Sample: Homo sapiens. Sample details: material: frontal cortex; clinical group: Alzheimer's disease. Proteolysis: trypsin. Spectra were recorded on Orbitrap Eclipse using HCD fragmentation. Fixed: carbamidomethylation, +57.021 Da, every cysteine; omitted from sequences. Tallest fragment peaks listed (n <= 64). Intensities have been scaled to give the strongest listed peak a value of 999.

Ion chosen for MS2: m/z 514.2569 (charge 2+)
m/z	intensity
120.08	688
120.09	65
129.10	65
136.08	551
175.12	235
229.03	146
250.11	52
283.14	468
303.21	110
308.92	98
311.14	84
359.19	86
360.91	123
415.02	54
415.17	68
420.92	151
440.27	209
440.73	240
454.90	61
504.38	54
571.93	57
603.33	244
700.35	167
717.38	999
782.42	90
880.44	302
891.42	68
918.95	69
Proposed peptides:
1) FYNYHKR (confidence 99%)
Chemical formula: C49H66N14O11
Calculated monoisotopic mass: 1026.5035 Da
Share of listed intensity explained: 78%
Backbone bonds with an ion: 6 of 6
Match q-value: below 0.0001
Species: Homo sapiens
Measured neutral mass: 1026.499 Da
Residues whose order the peaks leave open: none
Explained peaks:
| m/z | ion |
|---|---|
| 175.12 | y1 |
| 303.21 | y2 |
| 440.27 | y3 |
| 603.33 | y4 |
| 717.38 | y5 |
| 359.19 | y5 2+ |
| 880.44 | y6 |
| 440.73 | y6 2+ |
| 311.14 | b2 |
| 700.35 | y5-NH3 |
| 283.14 | a2 |
| 120.08 | immonium F |
| 136.08 | immonium Y |